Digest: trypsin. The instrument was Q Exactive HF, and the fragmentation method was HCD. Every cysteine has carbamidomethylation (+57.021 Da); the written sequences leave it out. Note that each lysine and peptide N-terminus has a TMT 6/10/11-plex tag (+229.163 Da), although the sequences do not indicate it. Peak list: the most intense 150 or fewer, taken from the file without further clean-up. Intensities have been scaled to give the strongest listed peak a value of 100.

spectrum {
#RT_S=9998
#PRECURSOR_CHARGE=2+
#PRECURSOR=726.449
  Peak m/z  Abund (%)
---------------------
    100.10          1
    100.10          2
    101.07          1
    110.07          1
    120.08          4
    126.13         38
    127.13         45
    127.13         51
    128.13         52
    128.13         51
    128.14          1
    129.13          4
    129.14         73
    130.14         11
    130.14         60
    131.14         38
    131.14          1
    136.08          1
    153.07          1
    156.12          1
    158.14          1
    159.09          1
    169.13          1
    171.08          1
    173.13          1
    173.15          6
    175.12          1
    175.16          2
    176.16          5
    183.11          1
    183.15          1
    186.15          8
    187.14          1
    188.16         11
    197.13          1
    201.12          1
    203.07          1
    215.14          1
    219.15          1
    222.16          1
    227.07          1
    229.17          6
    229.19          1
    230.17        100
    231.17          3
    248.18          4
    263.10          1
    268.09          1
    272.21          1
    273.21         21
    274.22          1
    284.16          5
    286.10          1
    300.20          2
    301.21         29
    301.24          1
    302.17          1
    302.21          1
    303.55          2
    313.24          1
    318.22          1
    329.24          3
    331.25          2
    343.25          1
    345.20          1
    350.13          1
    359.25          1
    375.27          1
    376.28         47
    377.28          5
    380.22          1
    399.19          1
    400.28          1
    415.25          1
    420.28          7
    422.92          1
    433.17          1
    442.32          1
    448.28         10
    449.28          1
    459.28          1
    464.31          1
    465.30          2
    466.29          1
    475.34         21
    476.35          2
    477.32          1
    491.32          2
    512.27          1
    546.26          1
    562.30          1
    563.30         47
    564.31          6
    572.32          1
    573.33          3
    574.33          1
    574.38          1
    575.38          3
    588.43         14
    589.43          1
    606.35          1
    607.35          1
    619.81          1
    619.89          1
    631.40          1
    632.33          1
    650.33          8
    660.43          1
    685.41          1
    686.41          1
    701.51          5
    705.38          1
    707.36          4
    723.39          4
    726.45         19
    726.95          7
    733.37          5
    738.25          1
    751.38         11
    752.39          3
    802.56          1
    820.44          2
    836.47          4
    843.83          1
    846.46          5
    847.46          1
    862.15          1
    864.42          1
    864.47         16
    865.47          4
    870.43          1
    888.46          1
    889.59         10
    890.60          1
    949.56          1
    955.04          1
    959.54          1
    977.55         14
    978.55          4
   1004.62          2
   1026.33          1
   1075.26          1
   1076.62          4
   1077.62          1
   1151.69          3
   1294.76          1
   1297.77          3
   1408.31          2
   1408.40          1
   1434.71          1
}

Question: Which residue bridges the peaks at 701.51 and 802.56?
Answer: The difference is 101.05, which corresponds to threonine (T), residue mass 101.05.

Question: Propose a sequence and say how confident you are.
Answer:
- AFDSTLLVK (0.99)

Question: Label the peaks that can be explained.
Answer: 376.28 y1, 475.34 y2, 588.43 y3, 701.51 y4, 802.56 y5, 889.59 y6, 1004.62 y7, 1151.69 y8, 301.21 b1, 448.28 b2, 563.30 b3, 650.33 b4, 751.38 b5, 864.47 b6, 977.55 b7, 1076.62 b8, 359.25 y1-NH3, 632.33 b4-H2O, 733.37 b5-H2O, 846.46 b6-H2O, 959.54 b7-H2O, 273.21 a1, 420.28 a2, 723.39 a5, 836.47 a6, 949.56 a7, 726.45 prec(2+), 187.14 internal TL-CO, 197.13 internal TL-H2O, 203.07 internal DS, 215.14 internal TL, 263.10 internal FD, 284.16 internal STL-H2O, 302.17 internal STL, 350.13 internal FDS, 415.25 internal STLL, 120.08 imm. F, 230.17 intact tag, 126.13 tag reporter, 127.13 tag reporter, 127.13 tag reporter, 128.13 tag reporter, 128.13 tag reporter, 128.14 tag reporter, 129.13 tag reporter, 129.14 tag reporter, 130.14 tag reporter, 130.14 tag reporter, 131.14 tag reporter, 131.14 tag reporter, 231.17 intact tag 13C, 274.22 a1 13C, 302.21 b1 13C, 377.28 y1 13C, 449.28 b2 13C, 476.35 y2 13C, 564.31 b3 13C, 589.43 y3 13C, 726.95 prec(2+) 13C, 752.39 b5 13C, 847.46 b6-H2O 13C, 865.47 b6 13C, 890.60 y6 13C, 978.55 b7 13C, 1077.62 b8 13C

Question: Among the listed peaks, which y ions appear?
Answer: y1, y2, y3, y4, y5, y6, y7 and y8.